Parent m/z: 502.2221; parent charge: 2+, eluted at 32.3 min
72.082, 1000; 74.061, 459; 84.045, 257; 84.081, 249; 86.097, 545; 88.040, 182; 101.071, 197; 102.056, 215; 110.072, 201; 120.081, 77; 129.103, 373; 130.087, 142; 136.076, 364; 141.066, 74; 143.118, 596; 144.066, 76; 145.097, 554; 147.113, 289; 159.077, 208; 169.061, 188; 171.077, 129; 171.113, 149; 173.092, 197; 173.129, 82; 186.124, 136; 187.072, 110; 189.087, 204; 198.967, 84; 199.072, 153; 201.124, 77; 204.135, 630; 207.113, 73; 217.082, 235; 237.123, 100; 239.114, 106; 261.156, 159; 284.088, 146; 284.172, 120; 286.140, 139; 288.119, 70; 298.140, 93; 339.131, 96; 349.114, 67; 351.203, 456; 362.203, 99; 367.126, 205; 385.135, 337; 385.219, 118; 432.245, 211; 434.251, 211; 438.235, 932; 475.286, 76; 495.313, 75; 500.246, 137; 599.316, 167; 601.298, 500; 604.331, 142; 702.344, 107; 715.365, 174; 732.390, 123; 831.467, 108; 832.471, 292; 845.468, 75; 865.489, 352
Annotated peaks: y1 +K = 147.113 | y2 +G = 204.135 | y3 +F = 351.203 | y4 +S = 438.235 | y5 +Y = 601.298 | y6 +T = 702.344 | b2 +EG = 187.072 | y1-H2O = 129.103 | y1-NH3 = 130.087 | y2-H2O = 186.124 | b2-H2O = 169.061 | b3-H2O = 284.088 | b4-H2O = 385.135 | a1 = 102.056 | a2 = 159.077 | T immonium = 74.061 | E-H2O immonium = 84.045 | K-NH3 immonium = 84.081 | D immonium = 88.040 | F immonium = 120.081 | Y immonium = 136.076
First choice: EGDTYSFGK (0.99)
Modified residues: none | Error: +0.2 ppm | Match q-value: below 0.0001
Apparently also in the isolation window: TADTVEDAVVDTHK (3+), giving b2 = 173.092 | y2 = 284.172 | b3 = 288.119 | y3 = 385.219 | y4 = 500.246 | y5 = 599.316

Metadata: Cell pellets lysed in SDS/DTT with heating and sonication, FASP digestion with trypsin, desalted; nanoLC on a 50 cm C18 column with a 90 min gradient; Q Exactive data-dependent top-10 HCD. Sample conditions: organism: Treponema phagedenis; material: cell pellet. The peptides come from proteins digested with trypsin. The mass spectrometer used for acquisition was Q Exactive.